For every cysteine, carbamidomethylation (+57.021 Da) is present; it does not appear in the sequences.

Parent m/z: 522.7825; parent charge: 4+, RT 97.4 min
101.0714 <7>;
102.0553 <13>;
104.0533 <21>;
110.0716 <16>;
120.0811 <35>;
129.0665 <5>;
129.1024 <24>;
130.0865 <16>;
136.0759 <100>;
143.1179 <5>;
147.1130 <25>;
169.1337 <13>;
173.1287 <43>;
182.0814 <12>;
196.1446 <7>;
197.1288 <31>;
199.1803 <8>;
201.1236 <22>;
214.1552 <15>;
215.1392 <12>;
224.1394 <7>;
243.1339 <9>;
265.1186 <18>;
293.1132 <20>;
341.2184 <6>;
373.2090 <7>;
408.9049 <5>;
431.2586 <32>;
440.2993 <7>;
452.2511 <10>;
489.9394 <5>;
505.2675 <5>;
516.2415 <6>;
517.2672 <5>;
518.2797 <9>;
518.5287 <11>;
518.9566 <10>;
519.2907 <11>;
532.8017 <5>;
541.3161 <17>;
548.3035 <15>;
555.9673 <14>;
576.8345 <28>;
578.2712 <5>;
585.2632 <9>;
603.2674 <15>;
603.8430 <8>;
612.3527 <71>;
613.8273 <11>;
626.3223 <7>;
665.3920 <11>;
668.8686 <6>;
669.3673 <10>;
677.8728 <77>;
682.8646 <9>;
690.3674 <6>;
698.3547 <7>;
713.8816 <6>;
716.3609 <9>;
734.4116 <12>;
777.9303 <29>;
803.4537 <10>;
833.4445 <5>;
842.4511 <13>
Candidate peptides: {"QLYESLMAAHASRDRVIK": "90%"}
Mods: none
Formula: C90H150N28O27S
Calculated monoisotopic mass: 2087.0946 Da
Share of listed intensity explained: 67%
Protein match: Protein MIX23 (MIX23, Q4VC31)
Location: 55-72
Species: Homo sapiens
Order taken from the database: Q1-Y3, H10-I17
Ion assignments:
ion	m/z
immonium Y	136.0759
y12++	677.8728
y11++	612.3527
internal SL-CO	173.1287
y14++	777.9303
y10++	576.8345
y1	147.1130
y1-H2O	129.1024
internal SL	201.1236
immonium M	104.0533
internal YE	293.1132
internal YE-CO	265.1186
y9++	541.3161
immonium H	110.0716
y1-NH3	130.0865
a2	214.1552
y15++	842.4511
immonium E	102.0553
y13++	734.4116
prec-NH3++++	518.5287
y14+++ isotope	519.2907
y12+++	452.2511
y12-H2O++ isotope	669.3673
y14+++	518.9566
prec-H2O++++	518.2797
b6-H2O	716.3609
y11-NH3++	603.8430
a1	101.0714
b2-H2O	224.1394
y12-H2O++	668.8686
b4-H2O	516.2415
y9-NH3++	532.8017
y15-H2O++	833.4445

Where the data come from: Species sampled: Homo sapiens. Recorded for this sample: method: Q Exactive, LC-MS/MS. Proteins were proteolysed with trypsin. Fragmentation was done with HCD.